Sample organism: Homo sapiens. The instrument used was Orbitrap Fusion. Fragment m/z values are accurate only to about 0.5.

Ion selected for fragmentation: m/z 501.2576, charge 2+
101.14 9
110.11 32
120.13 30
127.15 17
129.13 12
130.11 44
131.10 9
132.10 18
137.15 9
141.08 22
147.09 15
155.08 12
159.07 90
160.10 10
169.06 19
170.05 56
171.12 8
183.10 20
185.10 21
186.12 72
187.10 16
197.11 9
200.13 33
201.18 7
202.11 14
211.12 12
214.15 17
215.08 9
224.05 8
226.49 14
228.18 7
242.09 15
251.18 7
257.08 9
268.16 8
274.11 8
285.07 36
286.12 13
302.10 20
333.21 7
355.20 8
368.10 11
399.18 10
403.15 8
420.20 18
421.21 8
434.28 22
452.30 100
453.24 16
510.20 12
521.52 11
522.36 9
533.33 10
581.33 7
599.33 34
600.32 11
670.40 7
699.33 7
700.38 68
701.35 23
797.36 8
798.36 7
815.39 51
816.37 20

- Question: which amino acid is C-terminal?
  It is arginine (R).

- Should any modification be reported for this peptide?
  Modified: yes (a heavy SILAC label on R8).

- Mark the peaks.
  y1 +R[+10.0083] = 185.10, y2 +G = 242.09, y3 +L = 355.20, y4 +P = 452.30, y5 +F = 599.33, y6 +T = 700.38, y7 +D = 815.39, b2 +WD = 302.10, b3 +T = 403.15, y5-H2O = 581.33, y7-H2O = 797.36, a2 = 274.11, Imm-F = 120.13, y4 iso1 = 453.24, y5 iso1 = 600.32, y6 iso1 = 701.35, y7 iso1 = 816.37

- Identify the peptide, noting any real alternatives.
    WDTFPLGR[+10.0083] (prob. 0.99)